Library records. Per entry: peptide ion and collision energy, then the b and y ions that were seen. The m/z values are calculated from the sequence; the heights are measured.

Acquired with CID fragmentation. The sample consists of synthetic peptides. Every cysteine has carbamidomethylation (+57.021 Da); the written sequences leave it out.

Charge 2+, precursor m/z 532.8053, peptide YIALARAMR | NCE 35
{890.492, 100} [b8] {277.155, 61} [b2] {394.732, 55} [y7(2+)] {788.456, 49} [y7] {348.192, 47} [b3]
{175.119, 37} [y1] {377.197, 36} [y3] {451.274, 28} [y8(2+)] {688.414, 20} [b6] {604.335, 18} [y5]
{359.213, 14} [y6(2+)] {717.419, 14} [y6] {759.451, 13} [b7] {302.671, 9} [y5(2+)] {306.159, 7} [y2]
{461.276, 7} [b4] {901.540, 3} [y8] {445.749, 3} [b8(2+)] {267.152, 2} [y4(2+)] {380.229, 2} [b7(2+)]

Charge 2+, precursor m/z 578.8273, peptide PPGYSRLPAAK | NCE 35
{530.301, 100} [y10(2+)] {505.775, 10} [b10(2+)] {1059.595, 10} [y10] {962.542, 8} [y9] {481.775, 7} [y9(2+)]
{386.211, 5} [b7(2+)] {386.240, 5} [y4] {1010.542, 4} [b10] {742.457, 4} [y7] {771.415, 3} [b7]
{470.256, 3} [b9(2+)] {939.505, 2} [b9] {499.324, 2} [y5] {658.331, 2} [b6] {415.198, 2} [b4]
{905.520, 2} [y8] {218.150, 1} [y2] {434.737, 1} [b8(2+)] {195.113, 1} [b2] {655.425, 1} [y6]
{453.264, 1} [y8(2+)] {289.187, 1} [y3] {502.230, 1} [b5] {252.134, 1} [b3] {868.468, 1} [b8]
{329.669, 1} [b6(2+)] {250.166, 1} [y5(2+)] {328.216, 1} [y6(2+)]

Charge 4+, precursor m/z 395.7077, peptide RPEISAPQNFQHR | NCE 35
{463.733, 100} [y7(2+)] {542.768, 63} [y9(2+)] {496.288, 38} [b4] {309.491, 36} [y7(3+)] {497.259, 30} [b9(2+)]
{362.181, 27} [y9(3+)] {499.252, 26} [y8(2+)] {383.204, 22} [b3] {254.161, 15} [b2] {442.890, 14} [y11(3+)]
{440.236, 12} [y3] {440.238, 12} [b8(2+)] {292.164, 10} [b5(2+)] {654.357, 6} [b6] {333.170, 5} [y8(3+)]
{175.119, 5} [y1] {583.320, 4} [b5] {248.648, 4} [b4(2+)] {469.237, 2} [b12(3+)] {415.207, 2} [y6(2+)]
{599.310, 2} [y10(2+)] {196.440, 1} [y4(3+)] {312.178, 1} [y2] {234.454, 1} [y5(3+)] {351.178, 1} [y5(2+)]
{294.156, 1} [y4(2+)] {399.876, 1} [y10(3+)] {475.241, 1} [y12(3+)] {156.593, 1} [y2(2+)] {587.305, 1} [y4]
{701.348, 1} [y5] {277.140, 1} [y6(3+)] {192.106, 1} [b3(2+)] {703.352, 1} [b12(2+)] {147.417, 1} [y3(3+)]
{879.468, 1} [b8]

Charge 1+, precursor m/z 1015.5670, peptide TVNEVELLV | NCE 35
{898.488, 100} [b8] {785.404, 38} [b7] {672.320, 9} [b6] {543.277, 5} [b5] {815.451, 2} [y7]
{444.209, 1} [b4] {473.297, 1} [y4] {701.408, 1} [y6] {315.166, 1} [b3] {572.365, 1} [y5]

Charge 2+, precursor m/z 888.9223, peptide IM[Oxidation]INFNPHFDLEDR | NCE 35
{1028.480, 100} [y8] {1142.522, 47} [y9] {758.863, 36} [y12(2+)] {647.299, 31} [y5] {794.368, 31} [y6]
{1289.591, 22} [y10] {1130.545, 21} [b9] {532.273, 20} [y4] {1403.634, 19} [y11] {702.321, 16} [y11(2+)]
{846.418, 16} [b7] {1245.572, 15} [b10] {832.380, 15} [y13(2+)] {1516.718, 15} [y12] {931.427, 13} [y7]
{749.365, 13} [b6] {635.322, 12} [b5] {1602.726, 12} [b13] {983.477, 11} [b8] {1487.699, 9} [b12]
{290.146, 7} [y2] {488.254, 7} [b4] {645.299, 6} [y10(2+)] {514.743, 5} [y8(2+)] {571.765, 5} [y9(2+)]
{1358.656, 5} [b11] {801.867, 5} [b13(2+)] {261.127, 5} [b2] {374.211, 5} [b3] {744.353, 4} [b12(2+)]
{679.832, 4} [b11(2+)] {419.188, 4} [y3] {623.290, 3} [b10(2+)] {492.242, 2} [b8(2+)]

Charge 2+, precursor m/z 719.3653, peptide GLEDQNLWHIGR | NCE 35
{690.855, 100} [y11(2+)] {482.283, 69} [y4] {668.363, 62} [y5] {634.313, 25} [y10(2+)] {1206.590, 25} [b10]
{1093.506, 22} [b9] {345.224, 21} [y3] {895.490, 20} [y7] {781.447, 17} [y6] {232.140, 16} [y2]
{569.791, 13} [y9(2+)] {956.447, 12} [b8] {512.278, 11} [y8(2+)] {1023.548, 10} [y8] {770.368, 8} [b7]
{657.284, 8} [b6] {543.241, 7} [b5] {1138.575, 7} [y9] {1263.612, 6} [b11] {415.182, 4} [b4]
{547.257, 4} [b9(2+)] {448.248, 3} [y7(2+)] {1267.618, 3} [y10] {632.309, 3} [b11(2+)] {300.155, 2} [b3]
{603.799, 2} [b10(2+)] {391.227, 2} [y6(2+)]